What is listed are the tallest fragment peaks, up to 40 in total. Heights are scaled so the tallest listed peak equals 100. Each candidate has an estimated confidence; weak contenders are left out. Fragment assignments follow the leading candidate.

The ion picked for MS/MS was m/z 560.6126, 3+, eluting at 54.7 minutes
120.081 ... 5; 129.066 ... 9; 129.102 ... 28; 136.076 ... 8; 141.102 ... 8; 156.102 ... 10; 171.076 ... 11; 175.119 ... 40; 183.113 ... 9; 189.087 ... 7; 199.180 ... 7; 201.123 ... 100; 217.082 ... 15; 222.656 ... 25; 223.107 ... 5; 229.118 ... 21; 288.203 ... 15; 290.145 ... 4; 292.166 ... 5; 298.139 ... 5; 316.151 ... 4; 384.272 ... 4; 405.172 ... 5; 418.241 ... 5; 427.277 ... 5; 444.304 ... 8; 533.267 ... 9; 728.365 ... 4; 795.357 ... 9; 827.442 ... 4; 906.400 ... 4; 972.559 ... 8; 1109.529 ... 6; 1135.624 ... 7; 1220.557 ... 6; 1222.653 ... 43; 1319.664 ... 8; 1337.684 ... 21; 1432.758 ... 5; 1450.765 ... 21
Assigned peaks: {"418.241": "y3 +RDK", "533.267": "y4 +D", "795.357": "y6 +FD", "1109.529": "y9 +SVQ", "217.082": "b2 +TD", "129.102": "y1-H2O", "906.400": "y7-NH3", "1220.557": "y10-NH3", "189.087": "a2", "120.081": "immonium F"}
Peptide call: TDLIQSVQFDDRDK, 90%
Theoretical neutral mass: 1678.8162 Da | Error: -0.2 ppm | Share of listed intensity explained: 18% | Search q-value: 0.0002 | Precursor neutral mass: 1678.816 Da
Probable co-eluting peptide: DILDSYKVEGDLRR, charge 3, m/z 560.30; its peaks: y1 175.119, b2 229.118, y3 444.304, y8 972.559, y9 1135.624, y10 1222.653, y11 1337.684, y12 1450.765

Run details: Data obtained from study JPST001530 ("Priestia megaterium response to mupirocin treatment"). Organism: Priestia megaterium NBRC 15308 = ATCC 14581. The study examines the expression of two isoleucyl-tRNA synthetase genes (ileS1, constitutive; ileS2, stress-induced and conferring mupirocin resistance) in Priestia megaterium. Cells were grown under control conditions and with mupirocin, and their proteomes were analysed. Experimental condition: strain: NBRC 15308 (ATCC 14581). Digest: trypsin. Data were collected on Q Exactive.